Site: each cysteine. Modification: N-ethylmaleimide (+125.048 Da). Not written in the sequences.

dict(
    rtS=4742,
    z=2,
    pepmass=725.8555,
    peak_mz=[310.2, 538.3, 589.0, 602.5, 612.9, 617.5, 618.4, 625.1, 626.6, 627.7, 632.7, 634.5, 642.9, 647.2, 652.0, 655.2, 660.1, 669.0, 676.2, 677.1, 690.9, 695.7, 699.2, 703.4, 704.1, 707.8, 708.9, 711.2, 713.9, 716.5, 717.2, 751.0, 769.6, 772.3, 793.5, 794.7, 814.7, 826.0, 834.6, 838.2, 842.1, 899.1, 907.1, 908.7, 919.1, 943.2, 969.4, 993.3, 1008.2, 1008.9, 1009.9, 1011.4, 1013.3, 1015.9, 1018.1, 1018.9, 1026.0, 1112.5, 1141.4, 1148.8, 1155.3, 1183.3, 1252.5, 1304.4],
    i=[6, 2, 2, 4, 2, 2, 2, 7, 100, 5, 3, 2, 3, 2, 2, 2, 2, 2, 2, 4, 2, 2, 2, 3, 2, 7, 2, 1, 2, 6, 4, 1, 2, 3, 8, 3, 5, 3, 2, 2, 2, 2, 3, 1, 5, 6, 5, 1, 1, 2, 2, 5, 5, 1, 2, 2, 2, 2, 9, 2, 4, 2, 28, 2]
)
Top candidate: PTPWMNVSLDYK (prob. 0.99)
PTMs: none
Chemical formula: C67H99N15O19S
Mass error: +0.1 ppm
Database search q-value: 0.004
Order not shown by the fragments: P1-T2, N6-V7, S8-D10, Y11-K12
Ions assigned: {"y2": 310.2, "y5": 625.1, "y10^2+": 626.6, "y7": 838.2, "y8": 969.4, "b10": 1141.4, "y9": 1155.3, "y10": 1252.5}

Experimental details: The peptides result from digestion with trypsin. Fragmentation: CID; instrument: Orbitrap Fusion Lumos. MS2 resolution: low (0.5 m/z tolerance).